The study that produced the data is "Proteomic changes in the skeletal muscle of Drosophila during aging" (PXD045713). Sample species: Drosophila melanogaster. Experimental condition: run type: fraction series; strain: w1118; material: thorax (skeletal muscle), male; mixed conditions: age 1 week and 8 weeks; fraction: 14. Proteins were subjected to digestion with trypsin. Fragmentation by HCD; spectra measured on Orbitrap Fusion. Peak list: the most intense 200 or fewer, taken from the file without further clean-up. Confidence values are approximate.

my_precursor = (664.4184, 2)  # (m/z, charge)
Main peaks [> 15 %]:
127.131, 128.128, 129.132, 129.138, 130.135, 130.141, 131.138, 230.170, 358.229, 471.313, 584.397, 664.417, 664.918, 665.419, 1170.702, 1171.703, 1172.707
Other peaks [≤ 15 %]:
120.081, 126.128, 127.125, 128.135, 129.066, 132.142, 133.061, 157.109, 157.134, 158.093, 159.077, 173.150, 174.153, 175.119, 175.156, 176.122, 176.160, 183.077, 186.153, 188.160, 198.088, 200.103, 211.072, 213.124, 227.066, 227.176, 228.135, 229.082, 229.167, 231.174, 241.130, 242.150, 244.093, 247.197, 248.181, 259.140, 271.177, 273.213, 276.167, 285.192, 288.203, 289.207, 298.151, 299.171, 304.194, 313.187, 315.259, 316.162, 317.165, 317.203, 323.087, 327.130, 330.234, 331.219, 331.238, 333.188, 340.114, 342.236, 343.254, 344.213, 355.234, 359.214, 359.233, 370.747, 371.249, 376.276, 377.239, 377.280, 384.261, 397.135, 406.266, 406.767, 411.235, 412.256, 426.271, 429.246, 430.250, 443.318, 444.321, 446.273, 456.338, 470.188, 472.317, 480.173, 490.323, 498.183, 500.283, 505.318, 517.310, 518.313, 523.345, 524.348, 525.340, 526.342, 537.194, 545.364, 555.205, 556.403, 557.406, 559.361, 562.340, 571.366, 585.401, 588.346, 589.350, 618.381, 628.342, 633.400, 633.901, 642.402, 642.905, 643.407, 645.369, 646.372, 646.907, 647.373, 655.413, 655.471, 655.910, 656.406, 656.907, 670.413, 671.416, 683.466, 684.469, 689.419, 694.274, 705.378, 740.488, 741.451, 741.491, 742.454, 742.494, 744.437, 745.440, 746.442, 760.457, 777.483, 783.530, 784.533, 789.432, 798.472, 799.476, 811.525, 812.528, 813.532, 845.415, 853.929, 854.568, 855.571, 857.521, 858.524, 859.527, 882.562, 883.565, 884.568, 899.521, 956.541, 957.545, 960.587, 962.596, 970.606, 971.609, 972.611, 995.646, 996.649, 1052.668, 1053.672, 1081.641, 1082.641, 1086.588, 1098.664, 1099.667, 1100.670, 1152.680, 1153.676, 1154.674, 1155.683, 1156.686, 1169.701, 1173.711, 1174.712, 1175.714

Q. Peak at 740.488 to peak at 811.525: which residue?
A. The separation is 71.037, consistent with alanine (A) at residue mass 71.037.

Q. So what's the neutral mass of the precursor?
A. (m/z − 1.00728) × 2 = 1326.822 Da.

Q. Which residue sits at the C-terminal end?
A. Arginine (R).

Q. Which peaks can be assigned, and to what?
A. 175.119: y1+; 276.167: y2+; 333.188: y3+; 446.273: y4+; 517.310: y5+; 588.346: y6+; 645.369: y7+; 744.437: y8+; 857.521: y9+; 970.606: y10+; 358.229: b1+; 471.313: b2+; 584.397: b3+; 683.466: b4+; 740.488: b5+; 811.525: b6+; 882.562: b7+; 995.646: b8+; 1052.668: b9+; 157.109: y1-H2O+; 158.093: y1-NH3+; 259.140: y2-NH3+; 316.162: y3-NH3+; 429.246: y4-NH3+; 500.283: y5-NH3+; 628.342: y7-NH3+; 330.234: a1+; 443.318: a2+; 556.403: a3+; 655.471: a4+; 783.530: a6+; 854.568: a7+; 655.413: precursor-H2O++; 655.910: precursor-NH3++; 664.417: precursor++; 129.066: GA internal; 159.077: GT internal; 200.103: GAA internal; 227.176: LL internal; 228.135: VGA internal; 242.150: AIG internal; 299.171: VGAA internal; 313.187: GAAI internal; 230.170: intact tag; 126.128: reporter; 127.125: reporter; 127.131: reporter; 128.128: reporter; 128.135: reporter; 129.132: reporter; 129.138: reporter; 130.135: reporter; 130.141: reporter; 131.138: reporter; 132.142: reporter isotope; 176.122: y1+ isotope; 231.174: intact tag isotope; 317.165: y3-NH3+ isotope; 331.238: a1+ isotope; 359.233: b1+ isotope; 430.250: y4-NH3+ isotope; 444.321: a2+ isotope; 472.317: b2+ isotope; 518.313: y5+ isotope; 557.406: a3+ isotope; 585.401: b3+ isotope; 589.350: y6+ isotope; 646.372: y7+ isotope; 647.373: y7+ 2nd isotope; 656.406: precursor-NH3++ isotope; 656.907: precursor-NH3++ 2nd isotope; 684.469: b4+ isotope; 741.491: b5+ isotope; 742.494: b5+ 2nd isotope; 745.440: y8+ isotope; 746.442: y8+ 2nd isotope; 784.533: a6+ isotope; 812.528: b6+ isotope; 813.532: b6+ 2nd isotope; 855.571: a7+ isotope; 858.524: y9+ isotope; 859.527: y9+ 2nd isotope; 883.565: b7+ isotope; 884.568: b7+ 2nd isotope; 971.609: y10+ isotope; 972.611: y10+ 2nd isotope; 996.649: b8+ isotope

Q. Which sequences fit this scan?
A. [+229.1629]-QLLVGAAIGTR
Posterior probability: 99%
Also possible: none